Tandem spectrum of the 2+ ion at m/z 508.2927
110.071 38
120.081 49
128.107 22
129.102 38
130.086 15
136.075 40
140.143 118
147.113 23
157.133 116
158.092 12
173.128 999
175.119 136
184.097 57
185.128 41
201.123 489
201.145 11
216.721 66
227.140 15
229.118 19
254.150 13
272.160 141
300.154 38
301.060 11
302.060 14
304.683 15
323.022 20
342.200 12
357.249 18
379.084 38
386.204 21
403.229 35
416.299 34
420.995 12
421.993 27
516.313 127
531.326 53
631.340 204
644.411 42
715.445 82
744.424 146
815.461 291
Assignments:
ion	m/z
a2	173.128
b2	201.123
y6	815.461
y4	631.340
y5	744.424
b3	272.160
y1	175.119
y3	516.313
LA-CO internal	157.133
LA internal	185.128
ALD internal	300.154
y2	403.229
y2-NH3	386.204
LD internal	229.118
b3-H2O	254.150
LK[Succinyl] internal	342.200
y1-NH3	158.092
First choice: SLALDLK[Succinyl]R (confident, 99%)
PTMs: succinylation on K7
Elemental formula: C44H78N12O15
Error: -0.1 ppm
Share of listed intensity explained: 77%
Protein match: Alpha-methylacyl-CoA racemase (Amacr, O09174)
Protein positions: 51-58
Species: Mus musculus
Residues whose order the peaks leave open: S1-L2

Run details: Sample from Mus musculus. Sample details: strain: C57BL/6; material: brain tissue; treatment: sham (saline injection); time: 3 days after surgery; extract: succinyllysine-enriched peptides. Enzyme used for proteolysis: trypsin. These are HCD spectra acquired on Q Exactive HF.